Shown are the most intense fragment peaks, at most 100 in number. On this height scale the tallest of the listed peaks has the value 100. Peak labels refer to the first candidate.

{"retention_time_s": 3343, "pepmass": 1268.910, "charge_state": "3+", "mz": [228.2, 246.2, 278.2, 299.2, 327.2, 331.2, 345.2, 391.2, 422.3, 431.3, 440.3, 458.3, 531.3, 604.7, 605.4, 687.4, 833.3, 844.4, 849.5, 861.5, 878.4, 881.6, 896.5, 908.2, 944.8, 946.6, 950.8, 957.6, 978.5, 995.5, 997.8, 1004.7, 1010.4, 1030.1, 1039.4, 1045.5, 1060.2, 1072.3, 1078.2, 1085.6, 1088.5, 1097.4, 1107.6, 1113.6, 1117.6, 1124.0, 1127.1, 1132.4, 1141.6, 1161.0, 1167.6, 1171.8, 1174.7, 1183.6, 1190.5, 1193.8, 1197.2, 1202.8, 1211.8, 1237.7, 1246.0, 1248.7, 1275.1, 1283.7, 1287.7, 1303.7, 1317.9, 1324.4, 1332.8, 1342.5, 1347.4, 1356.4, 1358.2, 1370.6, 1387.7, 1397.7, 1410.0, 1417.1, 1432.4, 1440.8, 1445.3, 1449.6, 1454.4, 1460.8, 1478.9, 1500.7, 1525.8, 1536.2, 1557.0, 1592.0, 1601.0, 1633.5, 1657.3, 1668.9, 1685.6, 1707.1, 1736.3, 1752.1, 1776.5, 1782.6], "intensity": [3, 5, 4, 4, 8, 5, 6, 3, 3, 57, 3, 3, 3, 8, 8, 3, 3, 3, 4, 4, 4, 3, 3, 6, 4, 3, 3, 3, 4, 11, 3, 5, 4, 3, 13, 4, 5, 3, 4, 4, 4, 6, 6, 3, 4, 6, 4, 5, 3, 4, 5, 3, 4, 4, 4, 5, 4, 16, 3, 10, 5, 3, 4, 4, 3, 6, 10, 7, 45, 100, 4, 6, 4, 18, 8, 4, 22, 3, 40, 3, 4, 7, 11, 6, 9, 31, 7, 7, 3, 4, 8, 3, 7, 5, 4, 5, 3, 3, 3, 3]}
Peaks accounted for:
  995.5 y8+
  1668.9 y14+
  1039.4 y18++
  1202.8 y21++
  1332.8 y23++
  1536.2 y26++
  1601.0 y27++
  1657.3 y28++
  278.2 b2+
  391.2 b3+
  605.4 b5+
  849.5 b7+
  1141.6 b9+
  1454.4 b25++
  1478.9 y25++ or y12-H2O+
Putative IDs: {"YNLTLEDYEPYPDDGMGYGDYPKLPNKSQHER": "probable, 90%"}
Mods: none
Molecular formula: C169H242N42O57S
Monoisotopic mass: 3803.7050 Da
Explained intensity: 20%
Bonds covered: 12 of 31
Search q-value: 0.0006
Protein match: NADH dehydrogenase [ubiquinone] 1 beta subcomplex subunit 8, mitochondrial (NDUFB8, A0A6J0TEJ4)
Protein positions: 57-88
Protein's organism: Pogona vitticeps
Precursor neutral mass: 3803.708 Da
Order taken from the database: Y1-N2, Y8-E9, P10-Y11, P12-D14, G15-Y18, G19-L24, N26-R32

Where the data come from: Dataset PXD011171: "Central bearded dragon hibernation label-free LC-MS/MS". The biological source of the sample is Pogona vitticeps. Tissue homogenized in RIPA buffer with protease inhibitors, trypsin digestion, nanoLC C18 60 min gradient, Orbitrap Fusion Lumos positive DDA, HCD with ion-trap MS2, label-free quantification, Mascot search. The protein sample was treated with trypsin for digestion. Acquired on Orbitrap Fusion Lumos. The fragment scans are low resolution (about ±0.5 m/z).